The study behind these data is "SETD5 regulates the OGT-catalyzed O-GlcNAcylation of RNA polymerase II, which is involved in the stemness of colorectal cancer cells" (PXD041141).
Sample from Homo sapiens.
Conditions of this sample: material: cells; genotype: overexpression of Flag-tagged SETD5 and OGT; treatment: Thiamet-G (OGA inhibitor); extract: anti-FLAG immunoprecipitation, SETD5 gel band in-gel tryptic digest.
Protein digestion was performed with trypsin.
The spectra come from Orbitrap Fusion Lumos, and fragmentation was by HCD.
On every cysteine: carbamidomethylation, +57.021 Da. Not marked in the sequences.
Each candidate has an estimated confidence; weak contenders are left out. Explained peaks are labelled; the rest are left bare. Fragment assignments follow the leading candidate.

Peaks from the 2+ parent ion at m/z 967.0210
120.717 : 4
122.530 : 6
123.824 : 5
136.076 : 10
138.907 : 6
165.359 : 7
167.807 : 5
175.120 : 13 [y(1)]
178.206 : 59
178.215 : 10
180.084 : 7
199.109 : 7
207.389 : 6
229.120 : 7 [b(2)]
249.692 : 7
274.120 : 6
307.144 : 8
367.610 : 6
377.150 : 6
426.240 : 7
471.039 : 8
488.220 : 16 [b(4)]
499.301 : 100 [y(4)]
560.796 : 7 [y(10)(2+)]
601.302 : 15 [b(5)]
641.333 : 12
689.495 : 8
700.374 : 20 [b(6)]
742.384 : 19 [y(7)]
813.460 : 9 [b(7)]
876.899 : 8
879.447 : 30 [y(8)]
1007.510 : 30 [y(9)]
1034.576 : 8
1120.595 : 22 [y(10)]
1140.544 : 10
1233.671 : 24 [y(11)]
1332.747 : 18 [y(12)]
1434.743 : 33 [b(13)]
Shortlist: {"IDVCIVLLQHGADPNIR": "99%"}
Modified residues: only the fixed ones
Formula: C84H141N25O25S
Monoisotopic mass: 1932.0251 Da
Intensity explained: 62%
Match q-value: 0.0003
Neutral mass: 1932.027 Da